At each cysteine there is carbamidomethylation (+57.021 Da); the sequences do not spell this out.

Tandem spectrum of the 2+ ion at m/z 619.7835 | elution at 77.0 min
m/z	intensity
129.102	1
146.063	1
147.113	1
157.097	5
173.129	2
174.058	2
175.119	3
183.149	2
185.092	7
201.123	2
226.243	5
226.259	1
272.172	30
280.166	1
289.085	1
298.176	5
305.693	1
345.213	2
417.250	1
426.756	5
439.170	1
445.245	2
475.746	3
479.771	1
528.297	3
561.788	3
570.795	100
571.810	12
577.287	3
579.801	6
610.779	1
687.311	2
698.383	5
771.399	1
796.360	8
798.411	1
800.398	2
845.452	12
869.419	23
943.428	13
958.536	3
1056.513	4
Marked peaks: 175.119: y1, 272.172: y2, 439.170: y3, 475.746: y7(2+), 174.058: b1, 289.085: b2, 687.311: b5, 800.398: b6, 305.693: y5-H3PO4(2+), 426.756: y7-H3PO4(2+), 869.419: b7-H3PO4, 146.063: a1, 570.795: parent-H3PO4(2+), 610.779: parent-H2O(2+)
Proposed sequence: [+42.0106]-MDLERLS[+79.9663]PR, probability 0.99
Modifications: acetylation on the N-terminus and phosphorylation on S7; Chemical formula: C48H84N15O19PS; Error: -0.1 ppm; Order not fixed by the main ion series: L3-R5

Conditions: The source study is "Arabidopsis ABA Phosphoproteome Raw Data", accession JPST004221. Sampled organism(s): Arabidopsis thaliana. Conditions of this sample: strain: Col-0; genotype: wild type; material: root; treatment: abscisic acid (ABA); dose: 50 µM; time: 0 min; extract: phosphopeptide enrichment (HAMMOC). Digested with trypsin. Run on Q Exactive, fragmented with HCD.